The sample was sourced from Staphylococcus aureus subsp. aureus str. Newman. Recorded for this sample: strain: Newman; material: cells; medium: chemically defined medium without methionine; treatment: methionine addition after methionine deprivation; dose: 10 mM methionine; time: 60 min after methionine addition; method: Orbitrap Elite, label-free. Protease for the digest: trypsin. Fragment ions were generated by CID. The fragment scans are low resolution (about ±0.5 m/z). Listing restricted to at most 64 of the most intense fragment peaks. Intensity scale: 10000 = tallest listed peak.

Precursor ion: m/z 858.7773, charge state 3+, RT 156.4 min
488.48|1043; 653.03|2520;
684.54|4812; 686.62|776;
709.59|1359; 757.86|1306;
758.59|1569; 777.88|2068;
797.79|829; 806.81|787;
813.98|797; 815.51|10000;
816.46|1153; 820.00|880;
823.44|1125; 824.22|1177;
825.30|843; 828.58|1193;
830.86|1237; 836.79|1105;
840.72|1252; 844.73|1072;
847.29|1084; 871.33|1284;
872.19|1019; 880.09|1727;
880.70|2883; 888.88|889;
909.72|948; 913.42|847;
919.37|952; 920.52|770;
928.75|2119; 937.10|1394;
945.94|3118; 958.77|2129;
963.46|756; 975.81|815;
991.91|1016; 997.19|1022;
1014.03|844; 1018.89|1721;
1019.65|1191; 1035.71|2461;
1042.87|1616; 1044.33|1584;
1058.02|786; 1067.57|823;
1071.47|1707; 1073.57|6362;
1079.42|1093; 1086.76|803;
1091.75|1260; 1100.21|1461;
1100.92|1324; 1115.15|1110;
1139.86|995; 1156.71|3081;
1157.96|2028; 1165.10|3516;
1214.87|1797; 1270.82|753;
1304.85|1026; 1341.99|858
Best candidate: SGRDALEVFEEAIN(+0.98)NIMPVLEVK
Reliability: medium
Also possible: SGRDALEVFEEAINN(+0.98)IMPVLEVK - very low
These differ only in where the modification sits.
Measured neutral mass: 2573.310 Da
Fragment ions, assuming the first:
488.48: y4
653.03: b12(2+)
684.54: y6
709.59: b13(2+)
815.51: y7
816.46: y7+i
824.22: b15(2+)
828.58: b8
880.70: b16(2+)
928.75: y8
945.94: b17(2+)
975.81: b9
1042.87: y9
1044.33: b19(2+)
1086.76: b10-18
1100.92: b20(2+)
1139.86: y10-18
1165.10: b21(2+)
1214.87: b22(2+)
1270.82: y11
1304.85: b12
1341.99: y12